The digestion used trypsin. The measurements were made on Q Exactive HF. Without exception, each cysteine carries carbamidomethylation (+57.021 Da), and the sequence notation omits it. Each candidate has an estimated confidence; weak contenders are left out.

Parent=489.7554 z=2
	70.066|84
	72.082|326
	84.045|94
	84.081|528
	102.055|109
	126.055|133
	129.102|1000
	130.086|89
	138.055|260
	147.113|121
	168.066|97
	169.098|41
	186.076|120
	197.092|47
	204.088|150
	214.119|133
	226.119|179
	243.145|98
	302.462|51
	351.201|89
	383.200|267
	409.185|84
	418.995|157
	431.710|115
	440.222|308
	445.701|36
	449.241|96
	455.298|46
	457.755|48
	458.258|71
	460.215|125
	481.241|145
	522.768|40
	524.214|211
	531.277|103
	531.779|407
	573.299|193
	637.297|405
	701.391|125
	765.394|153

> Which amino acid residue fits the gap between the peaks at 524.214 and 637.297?
The spacing of 113.083 matches leucine or isoleucine (L/I), whose residue mass is 113.084.

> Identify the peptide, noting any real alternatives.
{"VNKLDM[+15.9949]SR": "99%"}

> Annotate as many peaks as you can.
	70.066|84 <none>
	72.082|326 <imm. V>
	84.045|94 <none>
	84.081|528 <imm. K-NH3>
	102.055|109 <none>
	126.055|133 <none>
	129.102|1000 <none>
	130.086|89 <none>
	138.055|260 <none>
	147.113|121 <none>
	168.066|97 <none>
	169.098|41 <none>
	186.076|120 <none>
	197.092|47 <b2-NH3>
	204.088|150 <none>
	214.119|133 <b2>
	226.119|179 <none>
	243.145|98 <none>
	302.462|51 <none>
	351.201|89 <y6-CH4SO 2+>
	383.200|267 <y6 2+>
	409.185|84 <y3>
	418.995|157 <none>
	431.710|115 <y7-NH3 2+>
	440.222|308 <y7 2+>
	445.701|36 <none>
	449.241|96 <none>
	455.298|46 <b4>
	457.755|48 <prec-CH4SO 2+>
	458.258|71 <none>
	460.215|125 <y4-CH4SO>
	481.241|145 <prec-NH3 2+>
	522.768|40 <none>
	524.214|211 <y4>
	531.277|103 <none>
	531.779|407 <none>
	573.299|193 <y5-CH4SO>
	637.297|405 <y5>
	701.391|125 <y6-CH4SO>
	765.394|153 <y6>

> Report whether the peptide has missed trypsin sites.
1 in total, after K3.

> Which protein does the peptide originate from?
Uncharacterized protein (A0A7M7Q3P4), residues 1074 to 1081.